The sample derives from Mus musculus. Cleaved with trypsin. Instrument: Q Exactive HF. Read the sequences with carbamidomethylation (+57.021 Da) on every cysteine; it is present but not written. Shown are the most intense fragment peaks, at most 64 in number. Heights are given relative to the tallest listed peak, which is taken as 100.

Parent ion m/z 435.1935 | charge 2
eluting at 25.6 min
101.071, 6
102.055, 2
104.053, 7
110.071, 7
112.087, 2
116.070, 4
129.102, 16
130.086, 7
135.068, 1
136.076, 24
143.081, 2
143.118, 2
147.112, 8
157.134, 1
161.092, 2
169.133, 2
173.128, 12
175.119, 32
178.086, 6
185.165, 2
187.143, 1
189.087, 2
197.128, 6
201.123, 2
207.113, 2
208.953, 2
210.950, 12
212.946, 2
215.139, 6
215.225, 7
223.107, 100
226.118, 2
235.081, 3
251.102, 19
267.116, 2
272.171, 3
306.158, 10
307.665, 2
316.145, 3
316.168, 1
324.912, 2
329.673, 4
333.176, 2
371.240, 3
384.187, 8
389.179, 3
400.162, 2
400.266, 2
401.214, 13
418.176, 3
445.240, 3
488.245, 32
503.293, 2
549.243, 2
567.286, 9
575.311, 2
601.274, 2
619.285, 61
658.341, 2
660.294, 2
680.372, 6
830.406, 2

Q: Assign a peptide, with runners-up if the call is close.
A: SYMSPER
Match probability: 95%

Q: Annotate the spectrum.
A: 102.06 = immonium E; 104.05 = immonium M; 112.09 = immonium R-NH3; 136.08 = immonium Y; 175.12 = y1; 223.11 = a2; 251.10 = b2; 384.19 = y3-NH3; 401.21 = y3; 488.25 = y4; 601.27 = y5-H2O; 619.29 = y5

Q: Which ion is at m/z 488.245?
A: The signal at m/z 488.245 corresponds to y4, namely the last 4 residues (SPER), charge 1+.

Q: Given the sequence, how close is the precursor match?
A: theoretical_mz=435.1947; error=-2.8 ppm.

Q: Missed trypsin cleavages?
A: No, none.